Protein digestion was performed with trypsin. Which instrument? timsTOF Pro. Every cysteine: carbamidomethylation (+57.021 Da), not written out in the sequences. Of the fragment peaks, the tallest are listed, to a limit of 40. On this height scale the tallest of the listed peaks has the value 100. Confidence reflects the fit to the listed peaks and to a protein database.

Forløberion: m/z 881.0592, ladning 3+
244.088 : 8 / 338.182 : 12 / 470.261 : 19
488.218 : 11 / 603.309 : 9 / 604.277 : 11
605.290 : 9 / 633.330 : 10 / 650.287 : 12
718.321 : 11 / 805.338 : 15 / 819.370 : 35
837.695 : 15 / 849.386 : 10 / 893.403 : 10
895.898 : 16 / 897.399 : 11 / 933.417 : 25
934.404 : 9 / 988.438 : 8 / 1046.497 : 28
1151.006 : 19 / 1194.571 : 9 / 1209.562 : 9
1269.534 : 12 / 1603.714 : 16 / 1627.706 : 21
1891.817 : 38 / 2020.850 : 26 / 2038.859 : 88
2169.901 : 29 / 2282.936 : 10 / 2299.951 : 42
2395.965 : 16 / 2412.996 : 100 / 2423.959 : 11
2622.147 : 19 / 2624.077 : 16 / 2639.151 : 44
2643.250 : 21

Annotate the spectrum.
y2 (338.182), y4 (604.277), y5 (718.321), y6 (819.370), y7 (933.417), y8 (1046.497), y9 (1209.562), y9++ (605.290), y13 (1627.706), y14++ (895.898), y15 (1891.817), y16 (2038.859), b17-NH3 (2020.850)

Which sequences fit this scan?
VLNEM[Oxidation]M[Oxidation]TYADTMYINTNEHYR
Confidence: strong, 90%
Lower-ranked matches: none close